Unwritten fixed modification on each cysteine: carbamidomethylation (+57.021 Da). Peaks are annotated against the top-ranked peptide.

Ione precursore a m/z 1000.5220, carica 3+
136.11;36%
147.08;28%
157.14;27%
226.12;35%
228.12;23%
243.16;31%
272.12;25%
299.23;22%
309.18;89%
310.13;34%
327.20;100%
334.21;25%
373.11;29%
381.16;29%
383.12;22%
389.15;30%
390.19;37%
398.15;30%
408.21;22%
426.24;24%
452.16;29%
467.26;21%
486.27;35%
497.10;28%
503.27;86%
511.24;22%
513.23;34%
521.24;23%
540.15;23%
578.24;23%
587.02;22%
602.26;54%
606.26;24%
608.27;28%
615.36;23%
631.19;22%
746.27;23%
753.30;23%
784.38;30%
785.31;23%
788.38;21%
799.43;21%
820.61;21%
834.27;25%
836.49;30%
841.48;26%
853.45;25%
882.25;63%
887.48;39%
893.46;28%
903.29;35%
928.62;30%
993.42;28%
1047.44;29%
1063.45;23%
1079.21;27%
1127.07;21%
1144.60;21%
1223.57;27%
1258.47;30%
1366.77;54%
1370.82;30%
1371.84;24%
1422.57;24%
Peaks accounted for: Y immonium (136.11), y1 (147.08), b3 (334.21), y3-NH3 (373.11), y3 (390.19), y4-NH3 (486.27), y4 (503.27), y5 (602.26), b6 (788.38), y8 (887.48), b17(2+) (993.42), y12 (1370.82), y12 13C (1371.84)
Proposed sequence: VAYYYQGFVPQTVLINQQGEVVINEK
Match confidence: 90%
Elemental formula: C139H211N33O41; Calculated monoisotopic mass: 2998.5440 Da; Precursor mass error: +0.0 ppm; Share of listed intensity explained: 24%; Backbone bonds with an ion: 9 of 25; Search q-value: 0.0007; Measured neutral mass: 2998.544 Da

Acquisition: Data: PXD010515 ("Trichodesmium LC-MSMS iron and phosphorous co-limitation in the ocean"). The specimen is from Trichodesmium erythraeum IMS101. Experimental condition: strain: IMS101. Enzyme used for proteolysis: trypsin. Run on Orbitrap Fusion. Fragments were measured at unit resolution, so match them within 0.5 m/z.